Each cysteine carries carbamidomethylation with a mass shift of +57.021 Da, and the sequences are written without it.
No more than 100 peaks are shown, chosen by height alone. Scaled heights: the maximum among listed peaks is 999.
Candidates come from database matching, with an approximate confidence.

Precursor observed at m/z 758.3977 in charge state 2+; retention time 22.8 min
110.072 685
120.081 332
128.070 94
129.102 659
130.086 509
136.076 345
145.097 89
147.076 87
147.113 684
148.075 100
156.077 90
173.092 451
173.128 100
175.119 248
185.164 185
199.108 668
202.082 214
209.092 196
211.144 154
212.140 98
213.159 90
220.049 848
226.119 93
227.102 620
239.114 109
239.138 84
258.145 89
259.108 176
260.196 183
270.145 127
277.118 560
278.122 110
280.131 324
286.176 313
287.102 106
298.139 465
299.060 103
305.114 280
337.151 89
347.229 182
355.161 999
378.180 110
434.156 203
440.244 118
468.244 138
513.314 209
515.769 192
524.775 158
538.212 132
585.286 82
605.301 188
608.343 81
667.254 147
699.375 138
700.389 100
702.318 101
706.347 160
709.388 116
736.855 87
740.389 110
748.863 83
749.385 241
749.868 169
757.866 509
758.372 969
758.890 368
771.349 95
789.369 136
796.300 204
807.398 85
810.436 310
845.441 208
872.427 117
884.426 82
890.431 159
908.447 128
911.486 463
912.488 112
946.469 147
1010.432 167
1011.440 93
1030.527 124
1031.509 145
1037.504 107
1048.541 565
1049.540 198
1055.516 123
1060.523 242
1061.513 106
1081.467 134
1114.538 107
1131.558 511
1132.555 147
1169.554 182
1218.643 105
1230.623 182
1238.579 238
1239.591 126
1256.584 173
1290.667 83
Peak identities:
110.072 → imm. H
120.081 → imm. F
128.070 → a1
129.102 → y1-18
130.086 → y1-17
147.113 → y1
199.108 → a2
202.082 → int. NS
209.092 → b2-18
227.102 → b2
239.114 → int. HT
260.196 → y2
270.145 → a3
280.131 → b3-18
298.139 → b3
337.151 → b4-18
347.229 → y3
355.161 → b4
468.244 → b5
515.769 → y9-18^2+
524.775 → y9^2+
585.286 → b11^2+
605.301 → b6
608.343 → y5
706.347 → b7
709.388 → y6
749.385 → parent-18^2+
807.398 → b8
810.436 → y7
890.431 → b9-18
908.447 → b9
911.486 → y8
912.488 → y8 13C
1030.527 → y9-18
1031.509 → y9-17
1037.504 → b10-18
1048.541 → y9
1049.540 → y9 13C
1055.516 → b10
1169.554 → b11
1218.643 → y11
1238.579 → b12-18
1239.591 → b12-18 13C
1256.584 → b12
Ranked matches:
* [+26.0157]-EAAGIHTTTFNSIK - 60%
* none of these - 40%

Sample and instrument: The sample was prepared from Plasmodium falciparum 3D7. Recorded for this sample: material: asexual blood-stage parasites (saponin-isolated); genotype: PfCullin-2-cDDHA knock-in (HA-tagged); treatment: bait PfCullin-2-HA; extract: anti-HA immunoprecipitate. Cleavage enzyme: trypsin. The spectra come from Q Exactive HF, and fragmentation was by HCD.